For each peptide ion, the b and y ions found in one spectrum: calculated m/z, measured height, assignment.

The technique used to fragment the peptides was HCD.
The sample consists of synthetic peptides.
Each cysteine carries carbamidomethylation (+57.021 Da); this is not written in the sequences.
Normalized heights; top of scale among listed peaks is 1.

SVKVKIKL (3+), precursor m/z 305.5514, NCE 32
132.102  0.271 [y1]
187.108  0.062 [b2]
260.197  1.000 [y2]
315.203  0.021 [b3]
364.773  0.208 [y6++]
373.281  0.271 [y3]
414.271  0.104 [b4]
501.376  0.333 [y4]
600.444  0.333 [y5]
728.539  0.083 [y6]

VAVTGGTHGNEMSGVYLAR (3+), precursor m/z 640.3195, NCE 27
171.113  0.420 [b2]
175.119  0.030 [y1]
246.156  0.030 [y2]
270.181  0.120 [b3]
359.240  0.030 [y3]
371.229  0.050 [b4]
383.216  0.010 [y7++]
512.246  0.060 [b11++]
522.303  0.160 [y4]
621.283  0.020 [b13++]
621.372  0.010 [y5]
649.793  0.010 [b14++]
667.320  0.070 [y12++]
678.393  0.100 [y6]
717.843  0.020 [y13++]
746.354  0.080 [y14++]
765.425  0.190 [y7]
774.865  0.410 [y15++]
825.389  1.000 [y16++]
874.923  0.770 [y17++]
894.443  0.020 [b10]
896.466  0.050 [y8]
910.441  0.300 [y18++]
1023.485  0.060 [b11]
1025.508  0.020 [y9]
1139.551  0.020 [y10]
1154.526  0.010 [b12]
1196.573  0.070 [y11]
1298.579  0.010 [b14]

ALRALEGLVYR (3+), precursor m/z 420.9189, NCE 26
175.119  0.080 [y1]
185.128  0.040 [b2]
219.129  0.090 [y3++]
263.179  0.030 [b5++]
275.671  0.050 [y4++]
304.182  0.010 [y5++]
327.700  0.040 [b6++]
338.182  0.550 [y2]
341.230  0.040 [b3]
356.211  0.050 [b7++]
412.267  0.060 [b4]
412.753  0.010 [b8++]
437.251  1.000 [y3]
525.351  0.280 [b5]
538.814  0.130 [y9++]
550.335  0.130 [y4]
595.356  0.090 [y10++]
607.356  0.560 [y5]
654.393  0.230 [b6]
711.415  0.670 [b7]
736.399  0.110 [y6]
824.499  0.220 [b8]